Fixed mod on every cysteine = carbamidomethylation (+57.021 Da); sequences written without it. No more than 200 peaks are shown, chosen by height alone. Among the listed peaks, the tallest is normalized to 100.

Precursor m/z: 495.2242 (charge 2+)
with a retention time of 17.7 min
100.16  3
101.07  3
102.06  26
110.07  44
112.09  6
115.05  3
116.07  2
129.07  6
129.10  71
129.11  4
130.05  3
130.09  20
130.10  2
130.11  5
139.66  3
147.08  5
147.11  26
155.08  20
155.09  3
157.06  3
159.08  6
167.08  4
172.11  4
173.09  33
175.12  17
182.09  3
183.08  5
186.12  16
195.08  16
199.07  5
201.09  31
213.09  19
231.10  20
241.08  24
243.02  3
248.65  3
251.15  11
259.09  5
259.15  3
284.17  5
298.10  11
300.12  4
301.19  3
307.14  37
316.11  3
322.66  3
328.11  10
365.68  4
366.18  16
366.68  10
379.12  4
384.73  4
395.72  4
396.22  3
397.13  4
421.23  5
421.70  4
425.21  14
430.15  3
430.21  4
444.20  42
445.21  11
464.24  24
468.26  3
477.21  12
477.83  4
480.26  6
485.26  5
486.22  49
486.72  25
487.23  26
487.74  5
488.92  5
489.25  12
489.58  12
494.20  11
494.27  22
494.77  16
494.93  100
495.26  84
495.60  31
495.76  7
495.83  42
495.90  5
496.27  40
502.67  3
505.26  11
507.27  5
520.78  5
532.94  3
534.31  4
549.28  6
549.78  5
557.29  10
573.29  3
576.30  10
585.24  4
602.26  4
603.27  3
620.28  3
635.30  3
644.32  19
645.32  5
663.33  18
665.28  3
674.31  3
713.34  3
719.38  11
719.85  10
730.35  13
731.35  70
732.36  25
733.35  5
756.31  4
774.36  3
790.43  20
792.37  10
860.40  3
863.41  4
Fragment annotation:
m/z 147.11: y1
m/z 307.14: y2
m/z 444.20: y3
m/z 557.29: y4
m/z 644.32: y5
m/z 322.66: y5^2
m/z 731.35: y6
m/z 366.18: y6^2
m/z 860.40: y7
m/z 259.09: b2
m/z 129.10: y1-18
m/z 130.09: y1-17
m/z 713.34: y6-18
m/z 421.70: y7-18^2
m/z 241.08: b2-18
m/z 328.11: b3-18
m/z 665.28: b6-18
m/z 102.06: a1
m/z 231.10: a2
m/z 486.22: p-18^2
m/z 425.21: internal SSIH
m/z 110.07: imm. H
m/z 366.68: y6^2+i
m/z 445.21: y3+i
m/z 486.72: p-18^2+i
m/z 645.32: y5+i
m/z 732.36: y6+i
ID: EESSIHCK [99%]
PTMs: only the fixed ones | Calculated monoisotopic mass: 988.4284 Da | Precursor error: +5.5 ppm | Matched intensity: 38% | Cleavages seen: 7 of 7 | Protein match: Activity-dependent neuroprotector homeobox protein (ADNP, Q9H2P0) | Protein positions: 217-224 | Measured neutral mass: 988.434 Da

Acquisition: The sample comes from Homo sapiens. Sample conditions: material: cell line; strain: SNU119. Digestion enzyme: trypsin. The experiment used HCD for fragmentation.